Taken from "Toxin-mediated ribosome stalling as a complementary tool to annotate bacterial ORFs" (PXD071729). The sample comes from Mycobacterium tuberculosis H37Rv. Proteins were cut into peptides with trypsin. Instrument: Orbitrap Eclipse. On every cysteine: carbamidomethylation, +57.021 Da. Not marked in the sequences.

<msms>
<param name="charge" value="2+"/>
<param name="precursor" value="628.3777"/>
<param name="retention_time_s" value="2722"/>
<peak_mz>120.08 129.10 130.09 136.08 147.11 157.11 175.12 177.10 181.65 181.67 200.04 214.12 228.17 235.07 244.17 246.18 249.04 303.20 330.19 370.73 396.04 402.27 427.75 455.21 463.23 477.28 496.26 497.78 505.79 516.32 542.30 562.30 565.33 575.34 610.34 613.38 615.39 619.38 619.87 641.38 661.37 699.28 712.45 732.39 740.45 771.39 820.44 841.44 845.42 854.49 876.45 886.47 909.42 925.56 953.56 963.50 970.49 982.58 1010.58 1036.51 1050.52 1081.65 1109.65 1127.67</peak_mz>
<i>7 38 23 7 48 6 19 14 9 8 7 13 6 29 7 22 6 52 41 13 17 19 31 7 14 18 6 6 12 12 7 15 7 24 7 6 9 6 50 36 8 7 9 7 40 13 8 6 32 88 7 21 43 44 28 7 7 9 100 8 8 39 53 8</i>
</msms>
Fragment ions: 147.11 is y1; 246.18 is y2; 303.20 is y3; 402.27 is y4; 516.32 is y5; 615.39 is y6; 542.30 is b5; 641.38 is b6; 740.45 is b7; 370.73 is b7++; 854.49 is b8; 427.75 is b8++; 953.56 is b9; 477.28 is b9++; 1010.58 is b10; 505.79 is b10++; 1109.65 is b11; 129.10 is y1-H2O; 130.09 is y1-NH3; 228.17 is y2-H2O; 613.38 is a6; 712.45 is a7; 925.56 is a9; 982.58 is a10; 1081.65 is a11; 619.38 is parent-H2O++; 619.87 is parent-NH3++; 214.12 is int VN
Best candidate: RVQGTVVNVGVK 0.99
Modified residues: none | Molecular formula: C54H98N18O16 | Precursor error: +0.0 ppm | Matched intensity: 65% | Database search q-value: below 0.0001 | Protein: Carboxylic ester hydrolase LipN (lipN, P95125) | Residues: 24-35 | Neutral mass: 1254.741 Da